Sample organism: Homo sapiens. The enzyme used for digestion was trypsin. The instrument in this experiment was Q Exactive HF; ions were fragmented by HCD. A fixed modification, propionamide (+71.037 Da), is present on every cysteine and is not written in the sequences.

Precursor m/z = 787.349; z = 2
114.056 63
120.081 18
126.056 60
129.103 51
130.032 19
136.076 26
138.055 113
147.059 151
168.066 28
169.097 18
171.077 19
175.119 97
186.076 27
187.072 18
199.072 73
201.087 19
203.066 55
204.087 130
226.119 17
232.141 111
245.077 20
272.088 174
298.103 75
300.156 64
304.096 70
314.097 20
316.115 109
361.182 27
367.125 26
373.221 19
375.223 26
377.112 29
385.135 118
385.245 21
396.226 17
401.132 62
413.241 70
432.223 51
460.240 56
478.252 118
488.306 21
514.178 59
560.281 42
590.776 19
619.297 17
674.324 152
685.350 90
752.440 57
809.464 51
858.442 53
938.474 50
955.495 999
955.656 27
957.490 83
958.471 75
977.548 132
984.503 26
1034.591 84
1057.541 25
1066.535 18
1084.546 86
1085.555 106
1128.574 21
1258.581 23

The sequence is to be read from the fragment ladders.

Neutral precursor mass: 1572.683 Da, from m/z 787.349 at charge 2+.

The y series is read from the C-terminus and starts from water plus a proton (19.018):
y1 175.119: +156.101 = R
y2 232.141: +57.022 = G
y3 361.182: +129.041 = E
y4 432.223: +71.041 = A
y5 560.281: +128.058 = Q
y6 674.324: +114.043 = N
y8 858.442: +184.118 = a gap that could be A + L/I
y9 955.495: +97.053 = P
y10 1084.546: +129.051 = E
y11 1258.581: +174.035 = C(+71.04)
Delta mass, final y ion to intact peptide (MH+): 315.11 = a gap that could be E + W

b series, reading in from the N-terminus, initial value a proton (1.007):
b1 114.056: +113.049 = A with the terminal +42.01
b2 201.087: +87.031 = S
b3 316.115: +115.028 = D

Result: (+42.01)-ASDCEP<gap 184.118>NQAEGR, incomplete where a mass is shown.

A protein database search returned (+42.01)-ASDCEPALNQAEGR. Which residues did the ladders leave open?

184.118 Da is AL, whose residues add up to 184.121.
The peptide's calculated mass is 1572.684 Da.

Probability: 0.99
Peak labels:
| m/z | ion |
|---|---|
| 114.056 | b1 |
| 169.097 | int(PA) |
| 175.119 | y1 |
| 187.072 | int(EG) |
| 201.087 | b2 |
| 203.066 | int(SD) |
| 232.141 | y2 |
| 298.103 | b3-18 |
| 304.096 | int(CE) |
| 316.115 | b3 |
| 361.182 | y3 |
| 377.112 | int(SDC) |
| 396.226 | int(PALN) |
| 432.223 | y4 |
| 478.252 | y9^2+ |
| 560.281 | y5 |
| 674.324 | y6 |
| 858.442 | y8 |
| 938.474 | y9-17 |
| 955.495 | y9 |
| 1066.535 | y10-18 |
| 1084.546 | y10 |
| 1085.555 | y10 13C |
| 1258.581 | y11 |